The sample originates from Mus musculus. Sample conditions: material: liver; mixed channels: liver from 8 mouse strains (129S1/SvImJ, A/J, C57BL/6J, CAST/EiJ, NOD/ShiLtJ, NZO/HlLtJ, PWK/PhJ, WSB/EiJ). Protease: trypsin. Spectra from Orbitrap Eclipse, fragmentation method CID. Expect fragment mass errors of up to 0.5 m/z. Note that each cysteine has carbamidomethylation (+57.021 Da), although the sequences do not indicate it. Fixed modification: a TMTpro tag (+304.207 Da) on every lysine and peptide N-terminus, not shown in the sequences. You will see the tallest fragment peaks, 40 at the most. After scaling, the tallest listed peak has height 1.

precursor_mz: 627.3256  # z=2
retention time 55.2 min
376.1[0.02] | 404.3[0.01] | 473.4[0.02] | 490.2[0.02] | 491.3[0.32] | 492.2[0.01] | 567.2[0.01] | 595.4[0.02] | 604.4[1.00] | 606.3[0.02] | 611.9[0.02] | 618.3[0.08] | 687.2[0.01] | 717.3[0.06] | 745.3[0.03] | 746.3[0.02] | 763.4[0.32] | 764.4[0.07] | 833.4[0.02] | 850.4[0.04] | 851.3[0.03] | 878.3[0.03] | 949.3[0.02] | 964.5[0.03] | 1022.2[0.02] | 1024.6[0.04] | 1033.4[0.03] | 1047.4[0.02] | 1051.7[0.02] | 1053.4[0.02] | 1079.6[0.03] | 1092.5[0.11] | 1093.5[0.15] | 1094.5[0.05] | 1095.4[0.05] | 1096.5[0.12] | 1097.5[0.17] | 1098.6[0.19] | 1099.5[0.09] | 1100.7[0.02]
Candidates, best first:
1. ADWSSLS[+27.9949]R: fairly confident
Mods: formylation on S7
Molecular formula: C48[13C]7H85N13[15N]2O18
Calculated mass: 1252.6373 Da
Precursor mass error: -0.5 ppm
Explained intensity: 28%
Backbone bonds with an ion: 5 of 7
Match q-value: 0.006
Peak labels:
376.1[0.02] [?] | 404.3[0.01] [?] | 473.4[0.02] [?] | 490.2[0.02] [?] | 491.3[0.32] [b2+] | 492.2[0.01] [b2+ 13C] | 567.2[0.01] [?] | 595.4[0.02] [?] | 604.4[1.00] [?] | 606.3[0.02] [?] | 611.9[0.02] [?] | 618.3[0.08] [p-H2O++] | 687.2[0.01] [?] | 717.3[0.06] [?] | 745.3[0.03] [y6-H2O+] | 746.3[0.02] [?] | 763.4[0.32] [y6+] | 764.4[0.07] [b4+] | 833.4[0.02] [b5-H2O+] | 850.4[0.04] [?] | 851.3[0.03] [?] | 878.3[0.03] [y7+] | 949.3[0.02] [?] | 964.5[0.03] [b6+] | 1022.2[0.02] [?] | 1024.6[0.04] [?] | 1033.4[0.03] [?] | 1047.4[0.02] [?] | 1051.7[0.02] [?] | 1053.4[0.02] [?] | 1079.6[0.03] [b7+] | 1092.5[0.11] [?] | 1093.5[0.15] [?] | 1094.5[0.05] [?] | 1095.4[0.05] [?] | 1096.5[0.12] [?] | 1097.5[0.17] [?] | 1098.6[0.19] [?] | 1099.5[0.09] [?] | 1100.7[0.02] [?]